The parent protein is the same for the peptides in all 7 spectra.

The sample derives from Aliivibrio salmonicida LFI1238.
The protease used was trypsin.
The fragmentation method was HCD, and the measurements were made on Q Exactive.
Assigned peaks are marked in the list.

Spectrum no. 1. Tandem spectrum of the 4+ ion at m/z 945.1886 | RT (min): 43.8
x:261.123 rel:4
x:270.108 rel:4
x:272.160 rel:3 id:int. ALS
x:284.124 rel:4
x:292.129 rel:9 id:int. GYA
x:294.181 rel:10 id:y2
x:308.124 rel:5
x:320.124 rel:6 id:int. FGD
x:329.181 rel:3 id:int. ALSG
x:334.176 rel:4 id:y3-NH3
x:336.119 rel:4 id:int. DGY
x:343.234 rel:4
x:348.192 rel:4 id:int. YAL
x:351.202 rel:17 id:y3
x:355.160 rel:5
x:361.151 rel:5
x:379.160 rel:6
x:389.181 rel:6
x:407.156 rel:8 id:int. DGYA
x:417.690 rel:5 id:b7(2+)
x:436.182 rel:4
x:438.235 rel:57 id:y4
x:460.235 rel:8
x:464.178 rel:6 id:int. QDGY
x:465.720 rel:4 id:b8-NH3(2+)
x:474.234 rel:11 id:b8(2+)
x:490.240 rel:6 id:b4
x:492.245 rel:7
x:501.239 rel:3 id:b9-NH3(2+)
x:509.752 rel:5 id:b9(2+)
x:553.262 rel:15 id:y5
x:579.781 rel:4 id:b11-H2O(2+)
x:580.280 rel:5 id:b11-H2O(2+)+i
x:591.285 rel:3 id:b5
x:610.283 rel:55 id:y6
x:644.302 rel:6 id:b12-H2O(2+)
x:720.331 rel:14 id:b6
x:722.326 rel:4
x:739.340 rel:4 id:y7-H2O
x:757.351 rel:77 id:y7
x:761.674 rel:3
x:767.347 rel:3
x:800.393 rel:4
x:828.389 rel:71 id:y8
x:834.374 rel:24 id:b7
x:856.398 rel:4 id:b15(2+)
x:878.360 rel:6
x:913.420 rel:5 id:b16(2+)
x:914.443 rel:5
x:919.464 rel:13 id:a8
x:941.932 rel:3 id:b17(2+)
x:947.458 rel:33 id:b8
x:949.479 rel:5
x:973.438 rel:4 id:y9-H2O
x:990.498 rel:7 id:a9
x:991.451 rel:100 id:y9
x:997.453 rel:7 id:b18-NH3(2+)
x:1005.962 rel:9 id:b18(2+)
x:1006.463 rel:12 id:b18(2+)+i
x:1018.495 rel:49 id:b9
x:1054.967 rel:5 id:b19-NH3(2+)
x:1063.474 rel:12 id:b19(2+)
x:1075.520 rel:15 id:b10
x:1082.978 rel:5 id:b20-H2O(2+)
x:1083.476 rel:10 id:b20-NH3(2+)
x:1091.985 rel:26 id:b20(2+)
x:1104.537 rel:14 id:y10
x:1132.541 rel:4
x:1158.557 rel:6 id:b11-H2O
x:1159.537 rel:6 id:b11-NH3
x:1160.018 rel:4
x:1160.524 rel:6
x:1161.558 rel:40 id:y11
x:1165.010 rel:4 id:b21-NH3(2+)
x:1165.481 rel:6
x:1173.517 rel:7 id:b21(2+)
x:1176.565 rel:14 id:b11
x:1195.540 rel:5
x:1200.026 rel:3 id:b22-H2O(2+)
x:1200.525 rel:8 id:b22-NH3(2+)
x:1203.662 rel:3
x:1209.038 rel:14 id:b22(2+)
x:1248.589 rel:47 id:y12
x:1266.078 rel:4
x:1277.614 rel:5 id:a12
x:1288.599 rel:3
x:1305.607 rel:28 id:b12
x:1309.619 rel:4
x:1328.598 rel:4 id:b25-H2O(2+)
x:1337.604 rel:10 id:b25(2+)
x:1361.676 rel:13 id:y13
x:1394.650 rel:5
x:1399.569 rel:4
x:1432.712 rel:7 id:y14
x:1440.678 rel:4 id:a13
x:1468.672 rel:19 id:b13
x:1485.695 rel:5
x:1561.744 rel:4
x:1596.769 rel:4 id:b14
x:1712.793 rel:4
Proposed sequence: FADRTENLAGTEYKDNGQDGYALSGIYAFGDSGFK
Est. probability: 99%

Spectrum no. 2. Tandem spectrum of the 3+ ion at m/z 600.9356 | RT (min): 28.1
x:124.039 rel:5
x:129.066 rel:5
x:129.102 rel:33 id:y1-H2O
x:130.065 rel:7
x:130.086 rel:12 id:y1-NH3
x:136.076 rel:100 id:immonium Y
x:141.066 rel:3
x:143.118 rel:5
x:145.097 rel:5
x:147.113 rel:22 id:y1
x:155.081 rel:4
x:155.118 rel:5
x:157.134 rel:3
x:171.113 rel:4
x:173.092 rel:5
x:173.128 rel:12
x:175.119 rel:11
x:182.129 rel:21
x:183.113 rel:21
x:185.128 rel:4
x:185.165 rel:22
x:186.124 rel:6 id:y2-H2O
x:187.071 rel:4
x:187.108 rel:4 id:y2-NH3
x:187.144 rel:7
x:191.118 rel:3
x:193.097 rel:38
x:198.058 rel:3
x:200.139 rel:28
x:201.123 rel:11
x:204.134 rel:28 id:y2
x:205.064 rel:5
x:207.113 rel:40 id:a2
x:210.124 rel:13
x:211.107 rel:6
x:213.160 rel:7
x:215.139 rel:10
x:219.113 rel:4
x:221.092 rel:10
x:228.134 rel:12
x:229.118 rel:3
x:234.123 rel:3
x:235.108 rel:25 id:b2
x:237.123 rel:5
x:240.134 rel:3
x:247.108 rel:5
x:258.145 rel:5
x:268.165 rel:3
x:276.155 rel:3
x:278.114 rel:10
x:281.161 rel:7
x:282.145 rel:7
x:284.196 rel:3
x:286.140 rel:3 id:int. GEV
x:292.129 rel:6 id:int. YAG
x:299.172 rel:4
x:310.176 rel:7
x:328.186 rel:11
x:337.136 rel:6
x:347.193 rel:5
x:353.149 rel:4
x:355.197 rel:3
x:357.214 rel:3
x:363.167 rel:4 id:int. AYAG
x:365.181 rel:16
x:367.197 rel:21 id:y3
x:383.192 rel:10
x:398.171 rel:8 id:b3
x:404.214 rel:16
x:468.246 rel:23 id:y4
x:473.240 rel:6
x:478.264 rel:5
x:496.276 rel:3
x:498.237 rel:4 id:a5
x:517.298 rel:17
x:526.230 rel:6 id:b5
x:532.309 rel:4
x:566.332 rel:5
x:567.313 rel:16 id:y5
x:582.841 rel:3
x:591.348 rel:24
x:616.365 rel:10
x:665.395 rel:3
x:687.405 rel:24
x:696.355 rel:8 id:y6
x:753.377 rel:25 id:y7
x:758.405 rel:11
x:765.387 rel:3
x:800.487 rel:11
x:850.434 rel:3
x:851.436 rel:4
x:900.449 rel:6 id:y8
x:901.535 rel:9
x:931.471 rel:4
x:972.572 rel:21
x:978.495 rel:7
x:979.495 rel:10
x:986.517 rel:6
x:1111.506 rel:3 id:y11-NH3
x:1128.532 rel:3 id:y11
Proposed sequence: YAYAGM(ox)GGNFGEVTYGK
Est. probability: 99%
Likely co-fragmented peptide: QVATLAVIGAEK, charge 2, m/z 600.35; its peaks: 228.134 -> b2 | 276.155 -> y2 | 299.172 -> b3 | 347.193 -> y3 | 404.214 -> y4 | 517.298 -> y5 | 616.365 -> y6 | 687.405 -> y7 | 800.487 -> y8 | 901.535 -> y9 | 972.572 -> y10

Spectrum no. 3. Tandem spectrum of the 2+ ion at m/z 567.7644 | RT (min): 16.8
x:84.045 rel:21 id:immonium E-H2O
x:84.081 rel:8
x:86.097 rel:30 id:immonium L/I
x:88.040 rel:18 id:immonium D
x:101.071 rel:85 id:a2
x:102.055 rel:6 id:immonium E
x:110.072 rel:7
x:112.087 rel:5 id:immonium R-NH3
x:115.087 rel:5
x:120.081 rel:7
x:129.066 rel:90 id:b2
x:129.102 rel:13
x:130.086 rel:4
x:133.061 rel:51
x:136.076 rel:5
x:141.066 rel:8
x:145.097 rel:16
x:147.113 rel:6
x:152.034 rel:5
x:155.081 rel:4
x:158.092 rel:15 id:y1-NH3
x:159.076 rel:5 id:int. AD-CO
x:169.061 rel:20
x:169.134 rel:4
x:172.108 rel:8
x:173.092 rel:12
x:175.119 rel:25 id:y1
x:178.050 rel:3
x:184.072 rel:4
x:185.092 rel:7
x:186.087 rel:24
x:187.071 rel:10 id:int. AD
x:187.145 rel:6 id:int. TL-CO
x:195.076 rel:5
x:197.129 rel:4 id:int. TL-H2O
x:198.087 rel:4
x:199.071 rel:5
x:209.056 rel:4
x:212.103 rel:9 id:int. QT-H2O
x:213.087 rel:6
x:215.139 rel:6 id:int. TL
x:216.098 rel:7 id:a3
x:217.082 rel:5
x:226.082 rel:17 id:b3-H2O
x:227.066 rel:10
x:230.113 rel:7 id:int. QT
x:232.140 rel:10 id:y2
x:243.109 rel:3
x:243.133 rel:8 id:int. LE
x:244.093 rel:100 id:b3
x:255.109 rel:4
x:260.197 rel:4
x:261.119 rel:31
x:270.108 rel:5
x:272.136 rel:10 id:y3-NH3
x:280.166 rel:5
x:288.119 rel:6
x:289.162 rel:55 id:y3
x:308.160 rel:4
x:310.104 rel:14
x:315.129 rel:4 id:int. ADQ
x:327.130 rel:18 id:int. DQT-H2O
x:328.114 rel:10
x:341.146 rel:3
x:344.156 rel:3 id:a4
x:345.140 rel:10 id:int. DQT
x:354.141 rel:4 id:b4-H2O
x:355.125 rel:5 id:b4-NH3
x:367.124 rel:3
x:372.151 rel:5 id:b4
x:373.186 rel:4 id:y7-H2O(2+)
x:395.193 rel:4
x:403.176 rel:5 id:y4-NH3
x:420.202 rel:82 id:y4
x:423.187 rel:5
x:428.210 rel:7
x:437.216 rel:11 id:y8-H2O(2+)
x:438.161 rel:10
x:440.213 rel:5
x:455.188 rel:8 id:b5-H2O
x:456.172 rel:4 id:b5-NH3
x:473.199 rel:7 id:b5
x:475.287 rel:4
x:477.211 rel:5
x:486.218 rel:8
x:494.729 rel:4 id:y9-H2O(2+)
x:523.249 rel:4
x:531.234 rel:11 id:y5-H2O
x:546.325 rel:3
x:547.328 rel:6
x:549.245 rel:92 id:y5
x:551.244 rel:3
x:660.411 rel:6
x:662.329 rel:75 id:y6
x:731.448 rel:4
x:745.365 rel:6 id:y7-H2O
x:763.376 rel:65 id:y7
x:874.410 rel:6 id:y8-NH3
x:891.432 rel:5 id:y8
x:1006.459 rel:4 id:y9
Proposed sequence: GADQTLEMGGR
Est. probability: 99%

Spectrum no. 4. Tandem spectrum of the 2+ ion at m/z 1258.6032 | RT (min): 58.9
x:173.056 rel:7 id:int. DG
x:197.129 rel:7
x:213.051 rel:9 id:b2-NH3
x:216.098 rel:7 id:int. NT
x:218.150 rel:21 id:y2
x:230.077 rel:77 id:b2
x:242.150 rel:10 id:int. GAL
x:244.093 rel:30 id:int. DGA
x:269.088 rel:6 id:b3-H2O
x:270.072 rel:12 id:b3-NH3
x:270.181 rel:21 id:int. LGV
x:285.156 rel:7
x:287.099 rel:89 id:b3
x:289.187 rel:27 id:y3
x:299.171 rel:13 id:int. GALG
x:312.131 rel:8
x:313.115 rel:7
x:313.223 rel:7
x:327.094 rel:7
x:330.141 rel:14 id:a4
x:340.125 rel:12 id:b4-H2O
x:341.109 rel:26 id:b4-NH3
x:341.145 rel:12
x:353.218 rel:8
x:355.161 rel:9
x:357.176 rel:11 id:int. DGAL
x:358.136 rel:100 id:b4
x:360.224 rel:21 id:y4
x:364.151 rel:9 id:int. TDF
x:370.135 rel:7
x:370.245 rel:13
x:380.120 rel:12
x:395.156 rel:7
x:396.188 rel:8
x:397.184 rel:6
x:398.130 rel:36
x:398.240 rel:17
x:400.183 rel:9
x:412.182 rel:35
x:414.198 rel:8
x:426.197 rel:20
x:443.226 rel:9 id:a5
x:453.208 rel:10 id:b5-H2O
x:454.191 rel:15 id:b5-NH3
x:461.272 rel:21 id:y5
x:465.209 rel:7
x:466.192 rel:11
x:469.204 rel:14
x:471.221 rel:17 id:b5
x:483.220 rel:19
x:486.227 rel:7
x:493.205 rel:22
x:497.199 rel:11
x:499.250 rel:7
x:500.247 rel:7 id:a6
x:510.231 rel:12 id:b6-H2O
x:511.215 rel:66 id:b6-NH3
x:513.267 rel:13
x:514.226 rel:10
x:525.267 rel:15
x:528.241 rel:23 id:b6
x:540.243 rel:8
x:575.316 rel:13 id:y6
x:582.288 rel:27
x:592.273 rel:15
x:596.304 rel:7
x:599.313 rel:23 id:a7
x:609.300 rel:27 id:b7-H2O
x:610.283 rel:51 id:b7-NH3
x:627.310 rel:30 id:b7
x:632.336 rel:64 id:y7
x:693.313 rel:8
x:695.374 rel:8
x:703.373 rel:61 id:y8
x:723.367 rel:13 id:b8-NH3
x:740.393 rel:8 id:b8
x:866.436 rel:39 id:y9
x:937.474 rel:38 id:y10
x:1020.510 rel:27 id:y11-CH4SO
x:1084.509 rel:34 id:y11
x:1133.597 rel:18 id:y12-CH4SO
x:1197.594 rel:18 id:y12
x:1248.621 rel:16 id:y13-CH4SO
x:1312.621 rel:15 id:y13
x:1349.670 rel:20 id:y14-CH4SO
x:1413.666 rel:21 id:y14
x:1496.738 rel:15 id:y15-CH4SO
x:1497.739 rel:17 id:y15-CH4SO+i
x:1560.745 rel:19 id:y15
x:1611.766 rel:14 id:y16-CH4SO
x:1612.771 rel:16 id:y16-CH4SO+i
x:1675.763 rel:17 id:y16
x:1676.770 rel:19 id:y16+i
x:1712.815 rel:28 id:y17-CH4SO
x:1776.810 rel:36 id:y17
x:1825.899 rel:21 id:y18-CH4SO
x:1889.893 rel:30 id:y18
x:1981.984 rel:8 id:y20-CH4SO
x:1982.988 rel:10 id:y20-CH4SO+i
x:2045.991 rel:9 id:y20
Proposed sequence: NDGALGVITDFTDIM(ox)AYAGNTAAAK
Est. probability: 99%

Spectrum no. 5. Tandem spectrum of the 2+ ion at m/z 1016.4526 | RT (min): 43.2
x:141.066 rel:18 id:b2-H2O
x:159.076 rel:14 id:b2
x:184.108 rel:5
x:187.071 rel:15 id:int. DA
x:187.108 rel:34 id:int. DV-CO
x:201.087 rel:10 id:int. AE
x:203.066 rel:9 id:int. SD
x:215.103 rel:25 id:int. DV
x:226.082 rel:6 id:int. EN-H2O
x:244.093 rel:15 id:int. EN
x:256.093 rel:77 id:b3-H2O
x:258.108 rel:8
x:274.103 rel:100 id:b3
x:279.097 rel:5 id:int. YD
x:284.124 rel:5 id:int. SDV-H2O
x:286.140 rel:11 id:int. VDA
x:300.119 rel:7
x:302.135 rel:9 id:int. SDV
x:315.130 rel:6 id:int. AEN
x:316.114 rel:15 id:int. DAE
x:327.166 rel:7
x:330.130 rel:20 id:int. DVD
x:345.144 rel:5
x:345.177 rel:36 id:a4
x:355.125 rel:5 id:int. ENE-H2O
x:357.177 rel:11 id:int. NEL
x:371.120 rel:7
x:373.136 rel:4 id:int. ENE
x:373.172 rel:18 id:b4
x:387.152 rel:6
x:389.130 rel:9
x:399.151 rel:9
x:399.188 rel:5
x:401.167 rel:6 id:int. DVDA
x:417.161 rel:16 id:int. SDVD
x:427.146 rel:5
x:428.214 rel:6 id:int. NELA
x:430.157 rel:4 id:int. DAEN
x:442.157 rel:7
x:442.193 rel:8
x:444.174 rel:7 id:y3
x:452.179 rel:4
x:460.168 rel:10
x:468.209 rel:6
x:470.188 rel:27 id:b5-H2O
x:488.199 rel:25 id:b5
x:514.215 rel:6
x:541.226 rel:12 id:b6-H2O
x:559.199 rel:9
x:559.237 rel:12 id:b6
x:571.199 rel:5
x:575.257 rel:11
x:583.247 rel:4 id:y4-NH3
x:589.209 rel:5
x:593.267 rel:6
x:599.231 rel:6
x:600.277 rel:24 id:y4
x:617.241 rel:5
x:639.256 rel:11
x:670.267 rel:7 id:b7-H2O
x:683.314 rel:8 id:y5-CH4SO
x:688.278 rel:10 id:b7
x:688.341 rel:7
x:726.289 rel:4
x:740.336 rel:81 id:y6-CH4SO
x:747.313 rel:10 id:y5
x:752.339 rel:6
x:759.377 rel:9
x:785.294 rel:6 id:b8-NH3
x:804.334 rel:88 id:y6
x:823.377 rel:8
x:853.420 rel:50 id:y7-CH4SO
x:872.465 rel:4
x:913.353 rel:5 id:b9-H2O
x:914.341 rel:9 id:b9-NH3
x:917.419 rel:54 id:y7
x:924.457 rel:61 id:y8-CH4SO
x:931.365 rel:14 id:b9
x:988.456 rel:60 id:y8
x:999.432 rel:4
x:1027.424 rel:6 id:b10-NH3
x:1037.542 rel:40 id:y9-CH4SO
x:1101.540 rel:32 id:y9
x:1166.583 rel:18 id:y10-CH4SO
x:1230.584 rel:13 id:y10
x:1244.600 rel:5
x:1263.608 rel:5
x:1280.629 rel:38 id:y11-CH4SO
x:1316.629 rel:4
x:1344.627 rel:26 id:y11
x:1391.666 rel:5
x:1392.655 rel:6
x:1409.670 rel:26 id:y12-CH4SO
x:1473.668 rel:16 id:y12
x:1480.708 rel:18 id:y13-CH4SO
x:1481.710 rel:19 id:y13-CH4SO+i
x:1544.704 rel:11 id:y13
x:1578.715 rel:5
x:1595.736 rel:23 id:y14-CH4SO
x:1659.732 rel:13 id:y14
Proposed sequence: ASDVDAENELALGM(ox)RYDF
Est. probability: 99%

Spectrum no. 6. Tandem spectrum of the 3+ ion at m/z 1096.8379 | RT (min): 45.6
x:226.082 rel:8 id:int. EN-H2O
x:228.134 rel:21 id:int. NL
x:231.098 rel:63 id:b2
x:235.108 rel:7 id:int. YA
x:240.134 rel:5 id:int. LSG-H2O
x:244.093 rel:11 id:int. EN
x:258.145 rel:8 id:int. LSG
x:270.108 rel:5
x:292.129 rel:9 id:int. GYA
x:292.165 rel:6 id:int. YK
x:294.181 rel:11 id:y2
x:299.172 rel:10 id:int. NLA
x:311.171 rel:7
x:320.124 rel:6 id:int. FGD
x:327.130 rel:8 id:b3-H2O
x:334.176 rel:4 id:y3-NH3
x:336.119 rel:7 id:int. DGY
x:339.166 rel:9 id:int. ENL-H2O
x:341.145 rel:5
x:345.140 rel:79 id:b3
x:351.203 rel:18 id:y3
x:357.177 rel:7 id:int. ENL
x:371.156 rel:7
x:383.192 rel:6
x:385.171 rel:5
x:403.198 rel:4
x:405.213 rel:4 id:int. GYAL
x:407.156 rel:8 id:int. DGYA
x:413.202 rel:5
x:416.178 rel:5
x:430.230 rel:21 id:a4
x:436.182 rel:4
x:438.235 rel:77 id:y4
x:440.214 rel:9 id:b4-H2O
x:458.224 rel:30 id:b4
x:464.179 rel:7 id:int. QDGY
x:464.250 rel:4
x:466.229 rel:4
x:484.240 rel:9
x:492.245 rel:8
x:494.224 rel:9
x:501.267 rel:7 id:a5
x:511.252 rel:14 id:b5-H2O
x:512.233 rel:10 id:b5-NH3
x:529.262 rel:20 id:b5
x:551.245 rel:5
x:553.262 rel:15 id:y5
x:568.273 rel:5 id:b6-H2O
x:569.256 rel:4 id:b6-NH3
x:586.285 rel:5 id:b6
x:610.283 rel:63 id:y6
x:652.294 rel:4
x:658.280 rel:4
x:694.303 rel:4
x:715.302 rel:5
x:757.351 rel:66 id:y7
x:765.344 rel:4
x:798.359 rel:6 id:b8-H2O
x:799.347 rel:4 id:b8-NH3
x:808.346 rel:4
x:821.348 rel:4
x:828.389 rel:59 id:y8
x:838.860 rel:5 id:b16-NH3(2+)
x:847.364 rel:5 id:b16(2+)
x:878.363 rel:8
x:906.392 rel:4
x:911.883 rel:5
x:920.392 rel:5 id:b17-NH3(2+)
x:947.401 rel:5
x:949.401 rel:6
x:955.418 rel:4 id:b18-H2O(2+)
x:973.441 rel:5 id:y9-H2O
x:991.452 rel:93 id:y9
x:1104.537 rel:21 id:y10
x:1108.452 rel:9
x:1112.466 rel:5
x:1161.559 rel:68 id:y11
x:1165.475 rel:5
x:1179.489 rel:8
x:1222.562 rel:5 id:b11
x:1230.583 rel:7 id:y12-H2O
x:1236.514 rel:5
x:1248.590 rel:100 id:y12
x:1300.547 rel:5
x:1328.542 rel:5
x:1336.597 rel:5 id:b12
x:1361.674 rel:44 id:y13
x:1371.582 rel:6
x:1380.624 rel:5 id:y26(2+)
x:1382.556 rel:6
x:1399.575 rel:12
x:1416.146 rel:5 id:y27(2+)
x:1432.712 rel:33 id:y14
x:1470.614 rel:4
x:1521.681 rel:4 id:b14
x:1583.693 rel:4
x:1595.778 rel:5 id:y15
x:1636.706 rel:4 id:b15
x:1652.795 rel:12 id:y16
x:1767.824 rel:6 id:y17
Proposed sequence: TENLAGTEYKDNGQDGYALSGIYAFGDSGFK
Est. probability: 99%

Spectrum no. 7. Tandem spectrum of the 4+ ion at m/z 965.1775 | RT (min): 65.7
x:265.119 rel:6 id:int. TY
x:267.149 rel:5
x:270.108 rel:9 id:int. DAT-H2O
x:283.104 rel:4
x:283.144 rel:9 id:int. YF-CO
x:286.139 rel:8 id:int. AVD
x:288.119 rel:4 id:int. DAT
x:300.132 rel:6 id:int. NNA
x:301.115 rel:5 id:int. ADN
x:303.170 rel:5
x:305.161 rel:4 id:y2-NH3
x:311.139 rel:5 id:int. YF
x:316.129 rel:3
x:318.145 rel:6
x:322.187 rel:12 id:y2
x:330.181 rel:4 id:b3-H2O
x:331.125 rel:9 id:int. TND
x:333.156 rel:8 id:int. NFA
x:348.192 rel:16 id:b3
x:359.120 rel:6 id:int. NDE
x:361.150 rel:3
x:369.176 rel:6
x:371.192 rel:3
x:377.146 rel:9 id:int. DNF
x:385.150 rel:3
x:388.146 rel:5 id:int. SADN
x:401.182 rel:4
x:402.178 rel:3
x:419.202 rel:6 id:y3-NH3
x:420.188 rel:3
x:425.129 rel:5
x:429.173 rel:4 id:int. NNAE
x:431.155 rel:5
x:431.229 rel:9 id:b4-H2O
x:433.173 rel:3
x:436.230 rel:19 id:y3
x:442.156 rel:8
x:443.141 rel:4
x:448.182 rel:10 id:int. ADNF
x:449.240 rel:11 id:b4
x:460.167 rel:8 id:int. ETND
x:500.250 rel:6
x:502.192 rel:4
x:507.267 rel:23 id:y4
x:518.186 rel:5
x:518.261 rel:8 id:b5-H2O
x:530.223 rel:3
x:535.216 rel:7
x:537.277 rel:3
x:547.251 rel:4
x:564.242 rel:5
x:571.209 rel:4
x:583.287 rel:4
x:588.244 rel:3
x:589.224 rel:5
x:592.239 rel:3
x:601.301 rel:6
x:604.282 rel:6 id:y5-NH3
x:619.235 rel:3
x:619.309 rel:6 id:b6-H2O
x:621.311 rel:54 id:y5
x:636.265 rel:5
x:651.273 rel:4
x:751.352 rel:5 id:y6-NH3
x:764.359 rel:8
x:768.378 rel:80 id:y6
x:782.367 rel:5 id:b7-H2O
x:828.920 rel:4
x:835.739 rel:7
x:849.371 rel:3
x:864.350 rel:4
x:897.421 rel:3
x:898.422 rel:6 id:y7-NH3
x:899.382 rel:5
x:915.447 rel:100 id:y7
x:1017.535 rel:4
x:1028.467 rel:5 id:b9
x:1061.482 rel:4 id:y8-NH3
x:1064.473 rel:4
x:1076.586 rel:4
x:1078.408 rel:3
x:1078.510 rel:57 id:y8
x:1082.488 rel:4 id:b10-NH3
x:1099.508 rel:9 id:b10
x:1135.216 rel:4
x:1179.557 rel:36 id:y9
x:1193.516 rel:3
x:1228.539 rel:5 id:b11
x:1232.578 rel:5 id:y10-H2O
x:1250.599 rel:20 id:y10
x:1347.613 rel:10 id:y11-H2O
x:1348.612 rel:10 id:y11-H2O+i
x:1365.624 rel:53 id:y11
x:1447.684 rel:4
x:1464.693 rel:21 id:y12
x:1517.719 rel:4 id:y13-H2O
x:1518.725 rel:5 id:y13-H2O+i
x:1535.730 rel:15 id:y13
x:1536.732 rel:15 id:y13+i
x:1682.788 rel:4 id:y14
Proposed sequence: TVFTSTYNNAETNDETSADNFAVDATYFFNANFR
Est. probability: 99%

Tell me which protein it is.
Major outer membrane protein OmpU (ompU, B6END2).

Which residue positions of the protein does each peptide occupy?
GADQTLEMGGR (27-37), YAYAGMGGNFGEVTYGK (97-113), NDGALGVITDFTDIMAYAGNTAAAK (114-138), FADRTENLAGTEYKDNGQDGYALSGIYAFGDSGFK (166-200), TENLAGTEYKDNGQDGYALSGIYAFGDSGFK (170-200), TVFTSTYNNAETNDETSADNFAVDATYFFNANFR (257-290), ASDVDAENELALGMRYDF (316-333).

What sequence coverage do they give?
They cover 140 of 333 residues (42%).